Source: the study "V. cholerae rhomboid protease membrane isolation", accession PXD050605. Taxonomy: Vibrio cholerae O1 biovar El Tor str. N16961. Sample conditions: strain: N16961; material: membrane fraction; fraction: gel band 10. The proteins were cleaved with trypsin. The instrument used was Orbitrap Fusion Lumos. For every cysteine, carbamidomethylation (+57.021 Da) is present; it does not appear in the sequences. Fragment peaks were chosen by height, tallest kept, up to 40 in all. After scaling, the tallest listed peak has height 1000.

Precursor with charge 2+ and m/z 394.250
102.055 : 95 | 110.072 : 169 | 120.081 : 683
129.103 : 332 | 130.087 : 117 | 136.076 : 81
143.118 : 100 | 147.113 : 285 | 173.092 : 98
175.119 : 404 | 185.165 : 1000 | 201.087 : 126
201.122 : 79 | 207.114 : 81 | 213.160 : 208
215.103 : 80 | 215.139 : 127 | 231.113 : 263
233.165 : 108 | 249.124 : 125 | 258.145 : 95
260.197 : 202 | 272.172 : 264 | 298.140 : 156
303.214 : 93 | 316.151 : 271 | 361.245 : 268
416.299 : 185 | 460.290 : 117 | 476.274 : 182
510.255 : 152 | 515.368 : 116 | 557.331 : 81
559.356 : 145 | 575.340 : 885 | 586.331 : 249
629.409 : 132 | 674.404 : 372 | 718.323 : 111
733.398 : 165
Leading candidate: LVVDTLK
Confidence in the match: 99%
Theoretical neutral mass: 786.4851 Da | Share of listed intensity explained: 52% | Bonds covered: 6 of 6 | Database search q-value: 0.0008 | Protein match: Beta-ketoacyl-[acyl-carrier-protein] synthase III 1 (fabH1, Q9KQH5) | Position in protein: 222-228 | Protein's organism: Vibrio cholerae | Neutral mass: 786.485 Da | Stretches of unproven order: none
Peak labels: y1-H2O at 129.10, y1-NH3 at 130.09, y1 at 147.11, a2 at 185.17, b2 at 213.16, int. VD at 215.10, int. TL at 215.14, y2 at 260.20, int. VDT-H2O at 298.14, int. VDT at 316.15, y3 at 361.25, y4 at 476.27, y5-H2O at 557.33, y5 at 575.34, y6 at 674.40